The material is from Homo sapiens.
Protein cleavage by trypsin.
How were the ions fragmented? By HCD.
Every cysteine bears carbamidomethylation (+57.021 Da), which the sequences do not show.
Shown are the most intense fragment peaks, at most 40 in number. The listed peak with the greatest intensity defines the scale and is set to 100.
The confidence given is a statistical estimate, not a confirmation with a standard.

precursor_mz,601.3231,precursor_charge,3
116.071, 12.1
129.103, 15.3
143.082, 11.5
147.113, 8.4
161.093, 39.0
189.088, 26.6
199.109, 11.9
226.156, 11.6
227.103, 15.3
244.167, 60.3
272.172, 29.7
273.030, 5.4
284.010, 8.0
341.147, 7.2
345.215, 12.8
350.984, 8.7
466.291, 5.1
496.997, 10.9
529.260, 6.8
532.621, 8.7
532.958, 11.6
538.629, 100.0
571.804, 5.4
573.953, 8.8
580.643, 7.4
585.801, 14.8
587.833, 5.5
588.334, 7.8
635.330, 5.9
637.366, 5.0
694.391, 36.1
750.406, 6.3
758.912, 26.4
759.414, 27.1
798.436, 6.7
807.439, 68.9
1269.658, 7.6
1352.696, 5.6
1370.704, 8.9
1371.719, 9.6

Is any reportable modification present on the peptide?
Negative.

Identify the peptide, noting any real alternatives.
{"TSPENVQDRFALVTPK": "99%"}

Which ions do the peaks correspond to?
- 129.10: y1-H2O
- 147.11: y1
- 161.09: a2
- 189.09: b2
- 199.11: int. TP
- 226.16: y2-H2O
- 227.10: int. PE
- 244.17: y2
- 341.15: int. PEN
- 345.22: y3
- 466.29: y8++
- 538.63: y14+++
- 587.83: y10++
- 588.33: y10++ M+1
- 637.37: y11++
- 694.39: y12++
- 750.41: y13-NH3++
- 758.91: y13++
- 759.41: y13++ M+1
- 798.44: y14-H2O++
- 807.44: y14++